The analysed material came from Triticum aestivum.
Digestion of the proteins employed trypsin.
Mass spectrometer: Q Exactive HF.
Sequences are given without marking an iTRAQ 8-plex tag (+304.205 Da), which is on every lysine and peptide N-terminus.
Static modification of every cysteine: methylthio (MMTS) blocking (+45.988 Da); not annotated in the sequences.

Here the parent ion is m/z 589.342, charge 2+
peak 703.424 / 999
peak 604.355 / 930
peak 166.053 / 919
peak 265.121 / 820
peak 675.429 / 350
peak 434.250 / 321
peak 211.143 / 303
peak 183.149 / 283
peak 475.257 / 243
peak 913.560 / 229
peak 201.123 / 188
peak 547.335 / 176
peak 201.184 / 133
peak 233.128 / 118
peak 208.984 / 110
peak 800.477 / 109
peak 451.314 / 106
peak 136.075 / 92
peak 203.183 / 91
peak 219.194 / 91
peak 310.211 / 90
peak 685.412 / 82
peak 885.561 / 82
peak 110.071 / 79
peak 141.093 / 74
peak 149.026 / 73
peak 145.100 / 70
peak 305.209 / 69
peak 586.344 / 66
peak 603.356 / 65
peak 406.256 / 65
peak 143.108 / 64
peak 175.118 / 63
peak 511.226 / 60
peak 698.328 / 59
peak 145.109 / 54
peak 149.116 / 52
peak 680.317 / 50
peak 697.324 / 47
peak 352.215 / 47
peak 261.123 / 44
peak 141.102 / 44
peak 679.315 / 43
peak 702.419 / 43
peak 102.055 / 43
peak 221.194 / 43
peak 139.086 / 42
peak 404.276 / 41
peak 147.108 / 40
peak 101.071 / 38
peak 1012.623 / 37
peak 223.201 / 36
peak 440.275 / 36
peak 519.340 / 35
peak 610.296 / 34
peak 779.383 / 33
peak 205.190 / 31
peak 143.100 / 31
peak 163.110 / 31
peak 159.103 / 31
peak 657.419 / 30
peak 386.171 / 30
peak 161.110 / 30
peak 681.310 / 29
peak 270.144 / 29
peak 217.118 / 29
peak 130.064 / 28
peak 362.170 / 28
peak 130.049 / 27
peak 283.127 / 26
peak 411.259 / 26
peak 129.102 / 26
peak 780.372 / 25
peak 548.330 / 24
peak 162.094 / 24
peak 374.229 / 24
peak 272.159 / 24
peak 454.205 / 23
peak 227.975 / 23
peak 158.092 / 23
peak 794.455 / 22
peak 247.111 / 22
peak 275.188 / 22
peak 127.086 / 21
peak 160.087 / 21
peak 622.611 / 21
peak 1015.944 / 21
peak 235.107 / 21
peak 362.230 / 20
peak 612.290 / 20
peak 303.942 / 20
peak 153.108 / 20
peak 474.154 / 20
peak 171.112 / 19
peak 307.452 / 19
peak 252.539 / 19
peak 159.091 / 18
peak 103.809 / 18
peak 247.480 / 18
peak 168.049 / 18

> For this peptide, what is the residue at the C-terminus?
It is methionine (M).

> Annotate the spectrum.
m/z 102.055: imm(E)
m/z 166.053: y1
m/z 171.112: int. LG
m/z 183.149: int. PI-28
m/z 201.123: y2-64
m/z 211.143: int. PI
m/z 247.111: y2-18
m/z 265.121: y2
m/z 305.209: whole tag
m/z 310.211: int. VPI
m/z 406.256: a1
m/z 411.259: y4-64
m/z 434.250: b1
m/z 475.257: y4
m/z 519.340: a2
m/z 547.335: b2
m/z 586.344: b3-18
m/z 604.355: b3
m/z 675.429: a4
m/z 685.412: b4-18
m/z 703.424: b4
m/z 800.477: b5
m/z 885.561: a6
m/z 913.560: b6
m/z 1012.623: b7

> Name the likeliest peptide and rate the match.
ELGVPIVM(ox) - 0.99

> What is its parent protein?
Ribulose bisphosphate carboxylase large chain (rbcL, P11383), residues 259 to 266; the same sequence is also encoded elsewhere (other genes: 5).

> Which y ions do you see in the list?
y1, y2 and y4.

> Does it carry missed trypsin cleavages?
Missed sites: 0.